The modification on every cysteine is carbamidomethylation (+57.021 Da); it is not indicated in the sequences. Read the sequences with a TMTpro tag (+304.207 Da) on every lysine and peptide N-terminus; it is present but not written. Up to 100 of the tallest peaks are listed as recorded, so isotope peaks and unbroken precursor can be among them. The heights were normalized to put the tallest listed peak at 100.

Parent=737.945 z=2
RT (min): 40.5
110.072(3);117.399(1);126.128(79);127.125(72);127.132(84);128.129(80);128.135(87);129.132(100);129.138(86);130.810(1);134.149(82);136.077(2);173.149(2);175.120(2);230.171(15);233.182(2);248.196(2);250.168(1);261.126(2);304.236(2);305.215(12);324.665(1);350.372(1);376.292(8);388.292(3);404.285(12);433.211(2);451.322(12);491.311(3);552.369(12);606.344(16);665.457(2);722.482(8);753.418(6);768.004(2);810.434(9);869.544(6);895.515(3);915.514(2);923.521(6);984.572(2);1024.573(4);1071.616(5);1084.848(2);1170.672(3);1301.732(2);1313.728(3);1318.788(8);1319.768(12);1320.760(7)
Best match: VSDFGLTK
How sure: near certain, 99%
Chemical formula: C55[13C]14H113N11[15N]4O19
Matched intensity: 90%
Cleavages seen: 7 of 7
Protein's organism: Mus musculus
Stretches of unproven order: none
Fragment annotation:
m/z 126.128: tag reporter
m/z 127.125: tag reporter
m/z 127.132: tag reporter
m/z 128.129: tag reporter
m/z 128.135: tag reporter
m/z 129.132: tag reporter
m/z 129.138: tag reporter
m/z 134.149: tag reporter
m/z 305.215: whole tag
m/z 376.292: a1+
m/z 404.285: b1+
m/z 433.211: int(DFGL)
m/z 451.322: y1+
m/z 491.311: b2+
m/z 552.369: y2+
m/z 606.344: b3+
m/z 665.457: y3+
m/z 722.482: y4+
m/z 753.418: b4+
m/z 810.434: b5+
m/z 869.544: y5+
m/z 923.521: b6+
m/z 984.572: y6+
m/z 1024.573: b7+
m/z 1071.616: y7+

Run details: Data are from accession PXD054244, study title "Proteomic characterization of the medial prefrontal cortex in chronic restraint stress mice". The material is from Mus musculus. Experimental condition: material: medial prefrontal cortex. For digestion, trypsin was used. Data acquired on Orbitrap Fusion Lumos.